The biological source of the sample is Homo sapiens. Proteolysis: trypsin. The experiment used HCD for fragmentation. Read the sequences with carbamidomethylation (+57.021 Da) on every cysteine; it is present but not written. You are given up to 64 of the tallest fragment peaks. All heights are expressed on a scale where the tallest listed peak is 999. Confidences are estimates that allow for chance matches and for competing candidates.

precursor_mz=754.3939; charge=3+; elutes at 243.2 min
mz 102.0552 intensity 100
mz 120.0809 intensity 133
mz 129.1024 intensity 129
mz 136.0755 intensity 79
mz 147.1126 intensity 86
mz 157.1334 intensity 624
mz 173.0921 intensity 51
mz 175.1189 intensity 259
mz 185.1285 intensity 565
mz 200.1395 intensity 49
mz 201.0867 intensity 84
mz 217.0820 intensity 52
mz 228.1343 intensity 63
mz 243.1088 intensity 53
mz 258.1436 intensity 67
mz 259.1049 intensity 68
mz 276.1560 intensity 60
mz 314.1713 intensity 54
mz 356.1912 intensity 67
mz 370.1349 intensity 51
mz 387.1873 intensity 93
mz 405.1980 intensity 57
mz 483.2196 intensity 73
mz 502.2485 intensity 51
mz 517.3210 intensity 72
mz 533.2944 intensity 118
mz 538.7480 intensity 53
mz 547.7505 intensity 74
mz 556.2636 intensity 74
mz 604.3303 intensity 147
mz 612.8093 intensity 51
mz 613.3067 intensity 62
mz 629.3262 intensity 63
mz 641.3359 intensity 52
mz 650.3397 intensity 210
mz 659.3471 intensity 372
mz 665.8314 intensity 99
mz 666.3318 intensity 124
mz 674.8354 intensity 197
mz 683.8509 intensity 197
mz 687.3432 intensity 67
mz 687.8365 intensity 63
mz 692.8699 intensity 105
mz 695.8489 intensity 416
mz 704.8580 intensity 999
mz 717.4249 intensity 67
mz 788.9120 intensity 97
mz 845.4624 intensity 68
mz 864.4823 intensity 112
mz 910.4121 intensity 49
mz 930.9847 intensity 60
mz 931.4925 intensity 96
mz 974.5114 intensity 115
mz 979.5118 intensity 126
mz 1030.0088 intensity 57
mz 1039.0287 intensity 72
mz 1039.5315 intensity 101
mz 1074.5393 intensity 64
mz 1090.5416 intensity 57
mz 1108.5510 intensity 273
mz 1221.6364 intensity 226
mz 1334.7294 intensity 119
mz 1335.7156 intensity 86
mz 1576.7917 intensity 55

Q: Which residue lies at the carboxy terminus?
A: Residue: lysine (K).

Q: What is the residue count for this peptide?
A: Number of residues: 20.

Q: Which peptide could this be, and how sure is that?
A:
* LAESGNLNQLIEDFLAKEEK 99%

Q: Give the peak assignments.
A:
157.1334,a2
185.1285,b2
659.3471,y11-17^2
1108.5510,y9
1221.6364,y10
604.3303,y5
120.0809,imm. F
129.1024,y1-18
979.5118,y8
1334.7294,y11
533.2944,y4
974.5114,y17^2
864.4823,y7
1039.5315,y18^2+i
102.0552,imm. E
788.9120,y13^2
931.4925,y16^2+i
387.1873,y3-18
147.1126,y1
201.0867,int AE
1039.0287,y18^2
259.1049,int SGN
845.4624,y14^2
258.1436,y2-18
356.1912,int LNQ
1074.5393,y19^2
228.1343,int NL
276.1560,y2
930.9847,y16^2
1090.5416,y9-18
1030.0088,y18-18^2
405.1980,y3
314.1713,b3
243.1088,int NQ
217.0820,int ES
173.0921,int AE-28
200.1395,int AK

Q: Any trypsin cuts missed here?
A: Yes, 1: after K17.

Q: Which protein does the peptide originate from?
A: Coiled-coil domain-containing protein 63 (CCDC63, Q8NA47), residues 313 to 332.